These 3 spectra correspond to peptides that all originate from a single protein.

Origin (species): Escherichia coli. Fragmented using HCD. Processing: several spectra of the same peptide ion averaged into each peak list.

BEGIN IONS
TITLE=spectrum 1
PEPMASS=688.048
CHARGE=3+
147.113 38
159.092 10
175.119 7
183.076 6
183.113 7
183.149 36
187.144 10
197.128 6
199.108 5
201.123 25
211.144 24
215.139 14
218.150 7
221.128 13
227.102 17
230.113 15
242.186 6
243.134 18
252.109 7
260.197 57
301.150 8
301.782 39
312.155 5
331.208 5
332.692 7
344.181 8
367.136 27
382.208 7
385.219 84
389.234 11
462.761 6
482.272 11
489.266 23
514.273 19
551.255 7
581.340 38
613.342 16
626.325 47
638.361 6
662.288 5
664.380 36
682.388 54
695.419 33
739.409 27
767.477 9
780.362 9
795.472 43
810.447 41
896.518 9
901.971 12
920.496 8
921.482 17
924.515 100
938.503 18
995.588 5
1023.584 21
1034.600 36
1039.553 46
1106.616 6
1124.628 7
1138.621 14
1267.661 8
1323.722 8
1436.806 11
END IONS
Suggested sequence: RLDPVTLEVTQAIHNDLK [confident]
Annotated peaks:
* 147.113 = y1
* 260.197 = y2
* 489.266 = y4
* 626.325 = y5
* 739.409 = y6
* 810.447 = y7
* 938.503 = y8
* 1039.553 = y9
* 1138.621 = y10
* 1267.661 = y11
* 385.219 = b3
* 482.272 = b4
* 581.340 = b5
* 682.388 = b6
* 795.472 = b7
* 924.515 = b8
* 462.761 = b8²⁺
* 1023.584 = b9
* 1124.628 = b10
* 1323.722 = b12
* 1436.806 = b13
* 901.971 = b16²⁺
* 242.186 = y2-H2O
* 920.496 = y8-H2O
* 921.482 = y8-NH3
* 664.380 = b6-H2O
* 332.692 = b6-H2O²⁺
* 389.234 = b7-H2O²⁺
* 1106.616 = b10-H2O
* 767.477 = a7
* 896.518 = a8
* 995.588 = a9
* 183.113 = internal VT-H2O
* 187.144 = internal TL-CO
* 197.128 = internal PV
* 201.123 = internal VT
* 215.139 = internal TL
* 230.113 = internal TQ
* 243.134 = internal LE
* 252.109 = internal HN
* 301.150 = internal TQA
* 312.155 = internal DPV
* 344.181 = internal TLE
* 367.136 = internal HND

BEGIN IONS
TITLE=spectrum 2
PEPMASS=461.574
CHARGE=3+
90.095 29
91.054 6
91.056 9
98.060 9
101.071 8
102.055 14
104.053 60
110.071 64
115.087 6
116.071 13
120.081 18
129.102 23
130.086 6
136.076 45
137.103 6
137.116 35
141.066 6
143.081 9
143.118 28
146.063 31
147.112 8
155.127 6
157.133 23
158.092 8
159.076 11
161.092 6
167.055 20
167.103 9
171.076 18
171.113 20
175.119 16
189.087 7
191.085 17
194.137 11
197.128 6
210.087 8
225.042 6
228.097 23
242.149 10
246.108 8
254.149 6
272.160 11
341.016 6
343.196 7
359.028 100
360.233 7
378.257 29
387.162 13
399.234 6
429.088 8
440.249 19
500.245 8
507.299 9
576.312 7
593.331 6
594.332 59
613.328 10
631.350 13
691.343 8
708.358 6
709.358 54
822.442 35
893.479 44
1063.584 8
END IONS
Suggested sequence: MSTGLALDSEGK(+8)R(+10) [confident]
Annotated peaks:
* 378.257 = y3
* 507.299 = y4
* 594.332 = y5
* 709.358 = y6
* 822.442 = y7
* 893.479 = y8
* 1063.584 = y10
* 691.343 = y6-H2O
* 191.085 = a2
* 228.097 = internal STG-H2O
* 242.149 = internal GLA
* 246.108 = internal STG
* 254.149 = internal TGL-H2O
* 272.160 = internal TGL
* 343.196 = internal TGLA
* 102.055 = Imm-E
* 104.053 = Imm-M

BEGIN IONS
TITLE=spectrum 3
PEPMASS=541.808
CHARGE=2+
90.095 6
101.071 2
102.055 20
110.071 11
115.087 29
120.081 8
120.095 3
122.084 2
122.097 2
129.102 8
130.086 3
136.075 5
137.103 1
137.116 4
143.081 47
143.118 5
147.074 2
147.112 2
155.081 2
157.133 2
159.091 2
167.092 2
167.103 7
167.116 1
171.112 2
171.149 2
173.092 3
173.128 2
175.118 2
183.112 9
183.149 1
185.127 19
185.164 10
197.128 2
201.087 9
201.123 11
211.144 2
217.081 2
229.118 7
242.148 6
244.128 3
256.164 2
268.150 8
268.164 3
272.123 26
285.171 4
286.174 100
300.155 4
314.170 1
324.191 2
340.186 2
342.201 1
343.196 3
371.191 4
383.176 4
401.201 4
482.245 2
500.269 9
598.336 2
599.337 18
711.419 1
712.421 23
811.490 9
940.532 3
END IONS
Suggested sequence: AAEVLVVDTR(+10) [confident]
Annotated peaks:
* 185.127 = y1
* 286.174 = y2
* 401.201 = y3
* 500.269 = y4
* 599.337 = y5
* 712.421 = y6
* 811.490 = y7
* 940.532 = y8
* 143.081 = b2
* 272.123 = b3
* 371.191 = b4
* 167.116 = y1-H2O
* 268.164 = y2-H2O
* 115.087 = a2
* 244.128 = a3
* 343.196 = a4
* 173.092 = internal AE-CO
* 201.087 = internal AE
* 201.123 = internal EV-CO
* 217.081 = internal DT
* 229.118 = internal EV
* 300.155 = internal AEV
* 314.170 = internal VVD
* 324.191 = internal EVL-H2O
* 342.201 = internal EVL
* 102.055 = Imm-E

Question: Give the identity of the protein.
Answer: Uncharacterized protein YncE (yncE, P76116).

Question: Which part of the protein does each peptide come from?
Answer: RLDPVTLEVTQAIHNDLK (73-90), MSTGLALDSEGKR (186-198), AAEVLVVDTR (252-261).

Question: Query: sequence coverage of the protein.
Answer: 41 of the 353 residues, or 12%.